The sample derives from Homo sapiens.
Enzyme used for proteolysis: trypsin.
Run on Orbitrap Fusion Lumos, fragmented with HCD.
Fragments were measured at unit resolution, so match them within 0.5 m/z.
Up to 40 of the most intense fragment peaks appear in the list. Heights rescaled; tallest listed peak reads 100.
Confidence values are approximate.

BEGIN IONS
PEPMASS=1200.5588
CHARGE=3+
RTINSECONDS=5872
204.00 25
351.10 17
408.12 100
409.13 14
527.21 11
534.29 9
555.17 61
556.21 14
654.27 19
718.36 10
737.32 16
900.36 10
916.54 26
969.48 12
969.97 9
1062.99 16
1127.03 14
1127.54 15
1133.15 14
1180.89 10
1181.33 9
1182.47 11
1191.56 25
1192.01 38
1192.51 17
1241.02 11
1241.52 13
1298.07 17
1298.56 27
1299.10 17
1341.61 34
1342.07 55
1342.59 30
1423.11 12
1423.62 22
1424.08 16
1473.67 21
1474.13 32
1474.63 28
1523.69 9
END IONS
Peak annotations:
- y8, 916.54
- y13²⁺, 718.36
- y19²⁺, 969.48
- y21²⁺, 1062.99
- y22²⁺, 1127.54
- y23²⁺, 1192.01
- y24²⁺, 1241.52
- y25²⁺, 1298.56
- y26²⁺, 1342.07
- y27²⁺, 1423.62
- y28²⁺, 1474.13
- y29²⁺, 1523.69
- y32³⁺, 1133.15
- b1, 204.00
- b2, 351.10
- b3, 408.12
- b4, 555.17
- b5, 654.27
- b6-H2O, 737.32
- b7-H2O, 900.36
- a4, 527.21
- b3 M+1, 409.13
- b4 M+1, 556.21
Likeliest peptide: (carb)-C(cam)FGFVTYSNVEEADAAMAASPHAVDGNTVELKR - possible
Precursor neutral mass: 3598.655 Da